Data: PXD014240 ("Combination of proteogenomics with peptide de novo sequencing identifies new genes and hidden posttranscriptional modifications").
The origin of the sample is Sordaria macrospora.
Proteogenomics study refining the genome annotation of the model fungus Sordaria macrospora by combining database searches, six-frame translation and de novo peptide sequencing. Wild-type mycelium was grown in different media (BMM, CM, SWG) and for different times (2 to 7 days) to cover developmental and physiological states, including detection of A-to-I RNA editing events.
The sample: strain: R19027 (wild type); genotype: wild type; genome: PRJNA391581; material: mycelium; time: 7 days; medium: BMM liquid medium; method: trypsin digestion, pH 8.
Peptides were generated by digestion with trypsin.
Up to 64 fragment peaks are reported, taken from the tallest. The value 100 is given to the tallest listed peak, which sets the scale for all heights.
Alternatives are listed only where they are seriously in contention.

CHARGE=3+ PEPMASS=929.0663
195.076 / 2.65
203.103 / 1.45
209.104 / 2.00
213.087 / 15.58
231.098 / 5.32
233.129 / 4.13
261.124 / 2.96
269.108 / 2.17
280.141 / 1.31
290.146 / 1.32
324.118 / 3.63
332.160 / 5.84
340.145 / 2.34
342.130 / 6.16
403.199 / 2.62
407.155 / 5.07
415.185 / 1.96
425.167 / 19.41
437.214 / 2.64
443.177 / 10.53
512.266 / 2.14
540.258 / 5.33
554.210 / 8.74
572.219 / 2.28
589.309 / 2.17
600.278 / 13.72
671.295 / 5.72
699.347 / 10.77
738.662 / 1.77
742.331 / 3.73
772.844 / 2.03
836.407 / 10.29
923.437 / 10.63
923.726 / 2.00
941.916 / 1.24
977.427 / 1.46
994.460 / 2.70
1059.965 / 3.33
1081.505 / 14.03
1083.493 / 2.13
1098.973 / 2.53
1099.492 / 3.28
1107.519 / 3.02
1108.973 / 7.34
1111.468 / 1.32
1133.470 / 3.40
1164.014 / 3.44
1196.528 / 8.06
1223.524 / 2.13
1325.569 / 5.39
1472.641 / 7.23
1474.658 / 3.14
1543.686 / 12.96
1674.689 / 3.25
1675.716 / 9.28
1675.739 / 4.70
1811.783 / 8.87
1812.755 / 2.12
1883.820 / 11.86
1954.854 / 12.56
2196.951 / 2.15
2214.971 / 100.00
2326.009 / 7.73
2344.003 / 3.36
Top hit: (pyro)-QTETEPYAAHMAFEDSASHVYFDR
Confidence: very high
Runners-up: none
Mods: cyclisation to pyroglutamate on the N-terminus
Molecular formula: C123H169N31O42S
Precursor error: +0.3 ppm
Cleavages seen: 19 of 23
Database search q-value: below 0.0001
Taxon: Sordaria macrospora
Measured neutral mass: 2784.177 Da
Identified fragments: [(195.076, "b2-H2O"), (203.103, "int TE-CO"), (209.104, "int AH"), (213.087, "b2"), (231.098, "int TE"), (233.129, "int PY-CO"), (261.124, "int PY"), (269.108, "int HM"), (280.141, "int AAH"), (290.146, "y2"), (324.118, "b3-H2O"), (332.160, "int PYA"), (340.145, "int AHM"), (342.130, "b3"), (403.199, "int PYAA"), (415.185, "a4"), (425.167, "b4-H2O"), (437.214, "y3"), (443.177, "b4"), (540.258, "int PYAAH"), (554.210, "b5-H2O"), (572.219, "b5"), (600.278, "y4"), (671.295, "int PYAAHM"), (699.347, "y5"), (836.407, "y6"), (923.437, "y7"), (941.916, "y16²⁺"), (977.427, "y17²⁺"), (1081.505, "y9"), (1098.973, "y19-NH3²⁺"), (1111.468, "b10"), (1196.528, "y10"), (1325.569, "y11"), (1472.641, "y12"), (1543.686, "y13"), (1811.783, "y15"), (2196.951, "y19-NH3")]